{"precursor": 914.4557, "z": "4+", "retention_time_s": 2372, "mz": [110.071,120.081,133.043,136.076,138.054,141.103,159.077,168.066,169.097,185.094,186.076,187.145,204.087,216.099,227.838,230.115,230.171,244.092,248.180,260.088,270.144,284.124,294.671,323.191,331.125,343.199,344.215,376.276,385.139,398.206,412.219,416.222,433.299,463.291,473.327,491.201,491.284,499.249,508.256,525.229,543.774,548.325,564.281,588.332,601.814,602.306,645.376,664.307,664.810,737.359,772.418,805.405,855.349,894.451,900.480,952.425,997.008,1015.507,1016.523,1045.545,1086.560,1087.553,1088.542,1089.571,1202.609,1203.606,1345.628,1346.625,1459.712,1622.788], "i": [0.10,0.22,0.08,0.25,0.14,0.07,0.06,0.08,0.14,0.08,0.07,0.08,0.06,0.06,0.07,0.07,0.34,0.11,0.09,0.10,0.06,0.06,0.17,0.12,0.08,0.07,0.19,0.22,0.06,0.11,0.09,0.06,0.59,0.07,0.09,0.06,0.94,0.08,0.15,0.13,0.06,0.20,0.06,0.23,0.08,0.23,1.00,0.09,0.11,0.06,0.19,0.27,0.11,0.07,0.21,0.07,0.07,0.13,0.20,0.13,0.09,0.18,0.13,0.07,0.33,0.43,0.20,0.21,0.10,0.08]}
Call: (tmt)-NFPPSQDASGDLYTTSSQLTLPATQC(cam)PDGK(tmt)
Assignment confidence: 0.90
PTMs: a TMT 6/10/11-plex tag on the N-terminus, carbamidomethylation on C26 and a TMT 6/10/11-plex tag on K30
Mass error: +0.3 ppm
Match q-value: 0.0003
Order not shown by the fragments: P4-S5, S9-D11, L12-L21, P22-Q25
Peaks accounted for: 376.276: y1, 433.299: y2, 548.325: y3, 645.376: y4, 323.191: y4(2+), 805.405: y5, 1202.609: y9, 601.814: y9(2+), 344.215: b1, 491.284: b2, 588.332: b3, 772.418: b5, 900.480: b6, 1015.507: b7, 1086.560: b8, 1345.628: b11, 1016.523: y7-H2O, 1087.553: y8-H2O, 1088.542: y8-NH3, 463.291: a2, 141.103: PA-CO internal, 159.077: AS internal, 169.097: PA internal, 185.094: PS internal, 216.099: SQ internal, 230.115: TQ internal, 244.092: QD internal, 260.088: SGD internal, 270.144: PAT internal, 331.125: SQD internal, 343.199: QLT internal, 398.206: PATQ internal, 525.229: PPSQD internal, 120.081: imm(F), 133.043: imm(C(cam)), 136.076: imm(Y), 230.171: tag ion, 1203.606: y9 M+1, 1346.625: b11 M+1

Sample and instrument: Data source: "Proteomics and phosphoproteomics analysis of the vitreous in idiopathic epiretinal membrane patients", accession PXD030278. Species: Homo sapiens. Sample conditions: material: vitreous humor. The proteins underwent trypsin digestion. Run on Orbitrap Exploris 480, fragmented with HCD.